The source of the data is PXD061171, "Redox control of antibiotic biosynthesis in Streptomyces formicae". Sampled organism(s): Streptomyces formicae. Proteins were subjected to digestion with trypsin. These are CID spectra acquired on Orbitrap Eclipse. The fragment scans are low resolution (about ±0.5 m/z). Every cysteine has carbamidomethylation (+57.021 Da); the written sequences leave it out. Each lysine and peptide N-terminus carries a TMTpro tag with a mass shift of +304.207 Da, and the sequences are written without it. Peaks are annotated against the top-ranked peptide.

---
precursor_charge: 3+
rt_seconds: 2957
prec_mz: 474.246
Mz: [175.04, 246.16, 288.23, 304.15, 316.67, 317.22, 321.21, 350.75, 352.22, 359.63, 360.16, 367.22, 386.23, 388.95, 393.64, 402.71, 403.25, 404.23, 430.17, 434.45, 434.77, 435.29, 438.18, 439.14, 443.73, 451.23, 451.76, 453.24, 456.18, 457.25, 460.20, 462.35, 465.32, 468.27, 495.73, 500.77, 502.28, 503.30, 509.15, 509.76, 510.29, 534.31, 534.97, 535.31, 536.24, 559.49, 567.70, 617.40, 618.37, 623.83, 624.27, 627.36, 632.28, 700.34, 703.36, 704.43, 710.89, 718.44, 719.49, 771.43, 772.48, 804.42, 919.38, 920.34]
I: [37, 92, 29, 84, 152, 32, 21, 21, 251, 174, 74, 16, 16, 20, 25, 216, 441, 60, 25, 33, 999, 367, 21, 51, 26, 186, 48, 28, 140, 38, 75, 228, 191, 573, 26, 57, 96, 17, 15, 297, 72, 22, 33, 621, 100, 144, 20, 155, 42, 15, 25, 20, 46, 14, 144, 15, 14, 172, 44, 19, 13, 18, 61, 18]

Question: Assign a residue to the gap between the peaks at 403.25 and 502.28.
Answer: A gap of 99.03 fits valine (V), residue mass 99.07.

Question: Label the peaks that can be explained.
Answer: [(175.04, "y1 +R"), (304.15, "y2 +E"), (403.25, "y3 +V"), (502.28, "y4 +V"), (617.40, "y5 +D"), (718.44, "y6 +T"), (359.63, "y6++"), (443.73, "y8++ +PA"), (535.31, "b2 +DD"), (632.28, "b3 +P"), (316.67, "b3++"), (703.36, "b4 +A"), (352.22, "b4++"), (804.42, "b5 +T"), (402.71, "b5++"), (919.38, "b6 +D"), (460.20, "b6++"), (509.76, "b7++ +V"), (559.49, "b8++ +V"), (350.75, "y6-H2O++"), (434.77, "y8-H2O++"), (451.23, "b6-H2O++"), (468.27, "precursor-H2O+++"), (404.23, "y3 isotope"), (503.30, "y4 isotope"), (536.24, "b2 isotope"), (618.37, "y5 isotope"), (704.43, "b4 isotope"), (719.49, "y6 isotope"), (920.34, "b6 isotope")]

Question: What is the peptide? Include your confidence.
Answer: DDPATDVVER, almost certain